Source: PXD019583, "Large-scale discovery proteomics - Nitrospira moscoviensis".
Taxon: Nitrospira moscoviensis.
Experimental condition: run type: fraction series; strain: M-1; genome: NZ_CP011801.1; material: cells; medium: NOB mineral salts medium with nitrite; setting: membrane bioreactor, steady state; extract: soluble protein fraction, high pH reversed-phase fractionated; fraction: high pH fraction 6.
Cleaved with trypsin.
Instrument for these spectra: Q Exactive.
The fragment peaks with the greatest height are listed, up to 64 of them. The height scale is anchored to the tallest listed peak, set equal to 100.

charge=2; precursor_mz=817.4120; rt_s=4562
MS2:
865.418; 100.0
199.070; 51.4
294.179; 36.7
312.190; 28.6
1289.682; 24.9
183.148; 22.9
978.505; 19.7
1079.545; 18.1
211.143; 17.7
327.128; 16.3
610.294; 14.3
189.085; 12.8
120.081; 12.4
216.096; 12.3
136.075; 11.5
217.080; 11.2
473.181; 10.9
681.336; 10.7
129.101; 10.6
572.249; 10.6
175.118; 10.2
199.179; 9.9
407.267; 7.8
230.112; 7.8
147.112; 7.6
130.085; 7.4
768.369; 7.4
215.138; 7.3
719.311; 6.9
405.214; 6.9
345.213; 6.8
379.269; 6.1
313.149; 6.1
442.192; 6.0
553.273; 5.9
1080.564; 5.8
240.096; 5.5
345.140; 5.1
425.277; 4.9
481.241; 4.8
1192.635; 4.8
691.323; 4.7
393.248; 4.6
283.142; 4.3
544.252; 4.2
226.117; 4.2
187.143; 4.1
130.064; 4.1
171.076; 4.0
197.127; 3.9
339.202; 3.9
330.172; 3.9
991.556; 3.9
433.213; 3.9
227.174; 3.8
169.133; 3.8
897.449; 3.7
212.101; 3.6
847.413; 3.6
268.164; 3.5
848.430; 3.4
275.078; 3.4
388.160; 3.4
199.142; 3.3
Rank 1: DTQPLTLPSAGC(+57.02)VFK
Conf.: confident, 99%
Lower-ranked matches: none
Modifications: carbamidomethylation on C12; Molecular formula: C72H116N18O23S; Share of listed intensity explained: 80%; Backbone bonds with an ion: 13 of 14; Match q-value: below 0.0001; Protein: UDP-N-acetylenolpyruvoylglucosamine reductase (murB, A0A0K2G802); Position in protein: 226-240; Species: Nitrospira moscoviensis; Measured neutral mass: 1632.809 Da; Order not shown by the fragments: D1-T2
Annotation: y1 at 147.112; y2 at 294.179; y3 at 393.248; y4 at 553.273; y5 at 610.294; y6 at 681.336; y7 at 768.369; y8 at 865.418; y8^2 at 433.213; y9 at 978.505; y10 at 1079.545; y11 at 1192.635; y12 at 1289.682; b2 at 217.080; b3 at 345.140; b4 at 442.192; y1-H2O at 129.101; y1-NH3 at 130.085; y8-H2O at 847.413; y9-NH3^2 at 481.241; b2-H2O at 199.070; b3-H2O at 327.128; a2 at 189.085; internal PL-CO at 183.148; internal LT-CO at 187.143; internal LT-H2O at 197.127; internal PL at 211.143; internal TQ-H2O at 212.101; internal LT at 215.138; internal SAG at 216.096; internal QP at 226.117; internal TQ at 230.112; internal PLT at 312.190; internal PSAG at 313.149; internal QPL at 339.202; internal AGC(+57.02)V at 388.160; internal PSAGC(+57.02) at 473.181; internal PSAGC(+57.02)V at 572.249; immonium F at 120.081